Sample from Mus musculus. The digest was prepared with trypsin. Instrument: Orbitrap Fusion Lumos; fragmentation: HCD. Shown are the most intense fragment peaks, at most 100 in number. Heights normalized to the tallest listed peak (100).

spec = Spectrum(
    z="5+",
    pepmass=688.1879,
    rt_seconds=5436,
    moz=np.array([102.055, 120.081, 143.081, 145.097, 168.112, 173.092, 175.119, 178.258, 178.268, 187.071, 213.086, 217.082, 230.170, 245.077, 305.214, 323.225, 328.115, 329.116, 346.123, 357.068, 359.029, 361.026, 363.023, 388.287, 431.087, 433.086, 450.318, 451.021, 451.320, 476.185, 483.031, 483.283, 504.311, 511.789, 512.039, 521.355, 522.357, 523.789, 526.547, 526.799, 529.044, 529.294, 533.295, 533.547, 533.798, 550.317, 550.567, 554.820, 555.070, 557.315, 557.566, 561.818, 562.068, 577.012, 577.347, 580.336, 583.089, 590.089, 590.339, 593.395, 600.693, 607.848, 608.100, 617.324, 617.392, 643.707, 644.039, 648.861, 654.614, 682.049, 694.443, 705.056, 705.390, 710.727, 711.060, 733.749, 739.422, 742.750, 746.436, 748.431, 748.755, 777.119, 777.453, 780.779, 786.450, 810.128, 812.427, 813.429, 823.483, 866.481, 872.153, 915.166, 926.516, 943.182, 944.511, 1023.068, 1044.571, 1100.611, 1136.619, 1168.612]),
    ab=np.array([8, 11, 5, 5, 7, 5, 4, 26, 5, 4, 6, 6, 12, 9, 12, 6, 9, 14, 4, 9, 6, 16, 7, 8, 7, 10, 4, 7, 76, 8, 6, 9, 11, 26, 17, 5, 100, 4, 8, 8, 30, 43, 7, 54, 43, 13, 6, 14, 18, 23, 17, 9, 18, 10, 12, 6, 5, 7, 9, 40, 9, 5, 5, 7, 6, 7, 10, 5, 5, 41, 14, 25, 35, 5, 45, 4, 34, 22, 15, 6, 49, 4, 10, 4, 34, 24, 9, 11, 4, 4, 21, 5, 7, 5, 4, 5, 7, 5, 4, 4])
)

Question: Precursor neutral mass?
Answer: Applying (m/z − 1.00728) × 5 yields 3435.903 Da.

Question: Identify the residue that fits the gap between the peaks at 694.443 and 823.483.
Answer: Difference 129.040, in line with glutamate (E) (residue mass 129.043).

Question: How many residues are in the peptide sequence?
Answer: Its length is 23 residues.

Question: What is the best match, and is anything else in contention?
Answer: [TMTpro]-DRVLEELHK[TMTpro]AEDSLLAADETAAK[TMTpro] (very high, 99%)

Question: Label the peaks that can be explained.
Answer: y1 451.320, y2 522.357, y3 593.395, y4 694.443, y5 823.483, b6^2 523.789, b7^2 580.336, b8^2 648.861, b9^3 577.012, b10^3 600.693, b11^3 643.707, b12^3 682.049, b13^3 711.060, b14^3 748.755, b15^3 786.450, b16^3 810.128, b18^3 872.153, b19^3 915.166, internal DET-H2O 328.115, internal DET 346.123, imm(E) 102.055, whole tag 305.214, b9^3 M+1 577.347, b11^3 M+1 644.039

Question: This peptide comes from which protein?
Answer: Tropomyosin 1, alpha (Tpm1, F8WID5), residues 58 to 80.

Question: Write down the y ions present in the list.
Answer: y1, y2, y3, y4 and y5.

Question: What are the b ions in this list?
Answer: b6, b7, b8, b9, b10, b11, b12, b13, b14, b15, b16, b18 and b19.

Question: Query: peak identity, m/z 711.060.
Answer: m/z: 711.060 | Ion: b13^3 | Description: the first 13 residues (DRVLEELHKAEDS), charge 3+